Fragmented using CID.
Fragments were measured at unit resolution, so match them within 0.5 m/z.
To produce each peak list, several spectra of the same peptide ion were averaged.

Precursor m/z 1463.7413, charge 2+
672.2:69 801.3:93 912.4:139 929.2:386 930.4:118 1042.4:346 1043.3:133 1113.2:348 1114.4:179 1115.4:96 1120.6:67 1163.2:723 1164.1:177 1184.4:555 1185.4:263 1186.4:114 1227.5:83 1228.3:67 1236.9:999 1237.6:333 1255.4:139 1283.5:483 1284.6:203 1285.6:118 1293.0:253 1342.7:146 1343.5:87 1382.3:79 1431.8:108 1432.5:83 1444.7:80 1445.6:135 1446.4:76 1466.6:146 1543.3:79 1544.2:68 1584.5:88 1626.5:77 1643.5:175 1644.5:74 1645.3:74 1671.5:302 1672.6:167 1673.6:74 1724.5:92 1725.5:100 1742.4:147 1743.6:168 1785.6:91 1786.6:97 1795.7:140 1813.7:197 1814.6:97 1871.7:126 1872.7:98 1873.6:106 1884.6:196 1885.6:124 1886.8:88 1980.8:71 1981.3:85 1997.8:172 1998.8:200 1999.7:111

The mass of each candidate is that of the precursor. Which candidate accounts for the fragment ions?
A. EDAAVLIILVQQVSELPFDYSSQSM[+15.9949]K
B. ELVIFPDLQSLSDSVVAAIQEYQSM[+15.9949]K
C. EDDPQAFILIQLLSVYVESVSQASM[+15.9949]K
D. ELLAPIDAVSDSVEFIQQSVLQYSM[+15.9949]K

Option B.

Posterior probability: 99%
Assigned peaks: 672.2 is y5, 801.3 is y6, 929.2 is y7, 1042.4 is y8, 1113.2 is y9, 1184.4 is y10, 1283.5 is y11, 1382.3 is y12, 1584.5 is y14, 1671.5 is y15, 1871.7 is y17, 1163.2 is y21(2+), 1236.9 is y22(2+), 1293.0 is y23(2+), 1255.4 is b11, 1643.5 is b15, 1813.7 is b17, 1884.6 is b18, 1997.8 is b19, 1237.6 is b11-H2O, 1626.5 is b15-NH3, 1795.7 is b17-H2O, 1980.8 is b19-NH3, 1227.5 is a11 or y22-H2O(2+), 1342.7 is y24(2+) or b12, 1043.3 is y8+i, 1185.4 is y10+i, 1284.6 is y11+i, 1644.5 is b15+i, 1672.6 is y15+i, 1814.6 is b17+i, 1872.7 is y17+i, 1885.6 is b18+i, 1998.8 is b19+i